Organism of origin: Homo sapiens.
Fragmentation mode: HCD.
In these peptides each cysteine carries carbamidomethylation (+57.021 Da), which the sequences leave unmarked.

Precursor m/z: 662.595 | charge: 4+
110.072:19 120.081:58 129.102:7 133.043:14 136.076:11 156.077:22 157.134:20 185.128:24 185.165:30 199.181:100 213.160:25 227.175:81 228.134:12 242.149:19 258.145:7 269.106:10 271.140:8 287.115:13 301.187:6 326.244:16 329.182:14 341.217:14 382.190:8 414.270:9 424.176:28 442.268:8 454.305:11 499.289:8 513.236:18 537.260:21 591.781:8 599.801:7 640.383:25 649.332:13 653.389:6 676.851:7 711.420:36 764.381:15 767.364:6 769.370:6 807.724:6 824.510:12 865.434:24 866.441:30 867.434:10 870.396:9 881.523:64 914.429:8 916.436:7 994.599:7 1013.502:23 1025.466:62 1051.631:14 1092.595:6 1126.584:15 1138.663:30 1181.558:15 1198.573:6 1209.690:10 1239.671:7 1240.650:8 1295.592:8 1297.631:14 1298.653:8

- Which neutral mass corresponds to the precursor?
  By the relation M = (m/z − 1.00728) × 4, M is 2646.351 Da.

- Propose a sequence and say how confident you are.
  ILVLVSHSQDFLNGVCTNIIHMH
Est. probability: 99%

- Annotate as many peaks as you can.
  199.181 -> a2 | 227.175 -> b2 | 1025.466 -> y8 | 120.081 -> F immonium | 185.165 -> internal LV-CO | 424.176 -> y3 | 213.160 -> internal LV | 865.434 -> y7 | 156.077 -> y1 | 537.260 -> y4 | 110.072 -> H immonium | 513.236 -> y8^2 | 326.244 -> b3 | 1181.558 -> y10 | 764.381 -> y6 | 329.182 -> internal TNI | 341.217 -> internal NII | 133.043 -> C(cam) immonium | 287.115 -> y2 | 228.134 -> internal LN | 269.106 -> y2-H2O | 1295.592 -> y11 | 442.268 -> internal TNII | 382.190 -> internal IHM | 271.140 -> internal NGV | 1239.671 -> b11 | 1092.595 -> b10 | 769.370 -> y13-H2O^2 | 807.724 -> y21^3

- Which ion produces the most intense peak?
  The ion at m/z 199.181 is a2, corresponding to the first 2 residues (IL), charge 1+, minus CO.

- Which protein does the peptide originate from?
  ATP-binding cassette sub-family F member 2 (ABCF2, Q9UG63), residues 277 to 299.